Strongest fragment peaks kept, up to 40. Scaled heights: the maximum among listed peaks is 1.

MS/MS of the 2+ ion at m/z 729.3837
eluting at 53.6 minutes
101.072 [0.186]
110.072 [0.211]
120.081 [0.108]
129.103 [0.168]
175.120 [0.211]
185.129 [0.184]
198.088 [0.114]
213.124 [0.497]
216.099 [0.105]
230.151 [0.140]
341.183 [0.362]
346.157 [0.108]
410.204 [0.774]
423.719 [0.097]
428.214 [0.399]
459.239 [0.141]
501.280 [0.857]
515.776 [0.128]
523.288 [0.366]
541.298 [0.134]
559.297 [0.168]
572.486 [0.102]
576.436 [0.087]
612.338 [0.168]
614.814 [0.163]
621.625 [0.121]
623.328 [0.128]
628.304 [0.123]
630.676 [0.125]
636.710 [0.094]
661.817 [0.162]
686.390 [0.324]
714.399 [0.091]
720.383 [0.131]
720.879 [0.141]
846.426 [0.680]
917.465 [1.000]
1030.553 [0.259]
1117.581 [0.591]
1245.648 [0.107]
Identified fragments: 101.07 Q immonium; 175.12 y_1+; 185.13 a_2+; 198.09 internal QS-H2O; 213.12 b_2+; 216.10 internal QS; 341.18 b_3+; 346.16 internal C(+57.02)GK; 410.20 b_4-H2O+; 423.72 y_7++; 428.21 b_4+; 459.24 y_8++; 501.28 y_4+; 515.78 y_9++; 523.29 b_5-H2O+; 541.30 b_5+; 559.30 y_10++; 612.34 b_6+; 614.81 y_11-NH3++; 623.33 y_11++; 686.39 y_6+; 720.38 precursor-H2O++; 720.88 precursor-NH3++; 846.43 y_7+; 917.47 y_8+; 1030.55 y_9+; 1117.58 y_10+; 1245.65 y_11+
Call: (+27.99)-ALQSLAC(+57.02)GKPTQR
Conf.: 0.90
Modifications: formylation on the N-terminus and carbamidomethylation on C7; Elemental formula: C60H104N20O20S; Theoretical neutral mass: 1456.7456 Da; Precursor mass error: +4.9 ppm; Explained intensity: 85%; Bonds covered: 8 of 12; Neutral mass: 1456.753 Da; Stretches of unproven order: A1-L2, G8-K9, P10-Q12

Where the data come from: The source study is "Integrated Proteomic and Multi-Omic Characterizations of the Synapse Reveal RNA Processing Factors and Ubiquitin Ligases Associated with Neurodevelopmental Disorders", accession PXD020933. Species listed for the study: Homo sapiens and Mus musculus. The peptides come from proteins digested with trypsin. For these measurements the instrument was Q Exactive and fragmentation was done by HCD.